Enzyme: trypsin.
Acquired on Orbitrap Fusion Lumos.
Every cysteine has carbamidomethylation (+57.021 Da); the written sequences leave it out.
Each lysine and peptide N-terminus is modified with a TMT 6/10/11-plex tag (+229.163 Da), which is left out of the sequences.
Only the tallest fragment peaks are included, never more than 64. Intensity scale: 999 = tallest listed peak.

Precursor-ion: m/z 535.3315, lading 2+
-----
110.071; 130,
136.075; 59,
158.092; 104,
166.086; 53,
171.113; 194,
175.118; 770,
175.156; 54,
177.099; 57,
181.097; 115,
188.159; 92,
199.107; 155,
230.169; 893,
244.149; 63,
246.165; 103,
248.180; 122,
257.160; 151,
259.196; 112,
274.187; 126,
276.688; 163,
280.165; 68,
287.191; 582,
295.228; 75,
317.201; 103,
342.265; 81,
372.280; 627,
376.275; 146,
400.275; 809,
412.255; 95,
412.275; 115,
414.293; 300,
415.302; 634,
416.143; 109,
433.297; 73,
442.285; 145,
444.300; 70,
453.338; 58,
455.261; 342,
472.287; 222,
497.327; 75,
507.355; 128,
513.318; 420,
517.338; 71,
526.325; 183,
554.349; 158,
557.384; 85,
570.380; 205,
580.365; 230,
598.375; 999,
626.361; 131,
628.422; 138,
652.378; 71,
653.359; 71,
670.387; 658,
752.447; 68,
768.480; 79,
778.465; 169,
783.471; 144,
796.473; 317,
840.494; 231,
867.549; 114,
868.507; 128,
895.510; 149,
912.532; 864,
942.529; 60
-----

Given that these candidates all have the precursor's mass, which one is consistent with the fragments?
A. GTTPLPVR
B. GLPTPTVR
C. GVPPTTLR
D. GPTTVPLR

The answer is B.

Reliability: confident, 98%
Peaks accounted for:
ion	m/z
y1 +R	175.118
y2 +V	274.187
y4 +PT	472.287
y6 +PT	670.387
y7 +L	783.471
b1 +G	287.191
b2 +L	400.275
b3 +P	497.327
b4 +T	598.375
b6 +PT	796.473
y1-NH3	158.092
y2-NH3	257.160
y4-NH3	455.261
y6-H2O	652.378
y6-NH3	653.359
b4-H2O	580.365
b6-H2O	778.465
a1	259.196
a2	372.280
a4	570.380
a6	768.480
prec-H2O²⁺	526.325
internal PT-CO	171.113
internal PT-H2O	181.097
internal PT	199.107
cleaved tag	230.169